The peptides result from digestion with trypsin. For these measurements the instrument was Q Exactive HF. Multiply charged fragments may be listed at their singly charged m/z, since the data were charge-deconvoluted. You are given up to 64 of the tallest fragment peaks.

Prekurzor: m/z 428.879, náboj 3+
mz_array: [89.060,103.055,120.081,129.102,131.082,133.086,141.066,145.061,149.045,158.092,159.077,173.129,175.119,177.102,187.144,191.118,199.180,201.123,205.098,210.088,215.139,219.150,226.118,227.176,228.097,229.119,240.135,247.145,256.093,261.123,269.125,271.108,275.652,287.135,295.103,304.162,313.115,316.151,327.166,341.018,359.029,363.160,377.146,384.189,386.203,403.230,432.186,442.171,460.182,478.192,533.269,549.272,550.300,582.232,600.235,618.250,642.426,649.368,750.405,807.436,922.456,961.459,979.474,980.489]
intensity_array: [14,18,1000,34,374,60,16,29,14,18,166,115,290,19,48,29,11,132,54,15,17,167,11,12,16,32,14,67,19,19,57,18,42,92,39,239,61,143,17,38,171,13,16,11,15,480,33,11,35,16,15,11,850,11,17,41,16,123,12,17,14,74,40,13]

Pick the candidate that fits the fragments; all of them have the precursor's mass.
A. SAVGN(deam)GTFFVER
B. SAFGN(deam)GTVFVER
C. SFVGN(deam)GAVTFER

Answer B: SAFGN(deam)GTVFVER.

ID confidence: near certain, 99%
Peak assignments: 120.081 (immonium F) | 131.082 (a2+) | 141.066 (b2-H2O+) | 158.092 (y1-NH3+) | 159.077 (b2+) | 173.129 (internal TV-CO) | 175.119 (y1+) | 177.102 (internal FG-CO) | 201.123 (internal TV) | 205.098 (internal FG) | 219.150 (internal VF-CO) | 229.119 (internal VE) | 247.145 (internal VF) | 275.652 (y4++) | 287.135 (y2-NH3+) | 304.162 (y2+) | 327.166 (y9+++) | 363.160 (b4+) | 377.146 (internal FGN(deam)G) | 386.203 (y3-NH3+) | 403.230 (y3+) | 460.182 (b5-H2O+) | 478.192 (b5+) | 533.269 (y4-NH3+) | 550.300 (y4+) | 618.250 (b7-H2O+) | 649.368 (y5+) | 750.405 (y6+) | 807.436 (y7+) | 922.456 (y8+) | 961.459 (y9-H2O+) | 979.474 (y9+)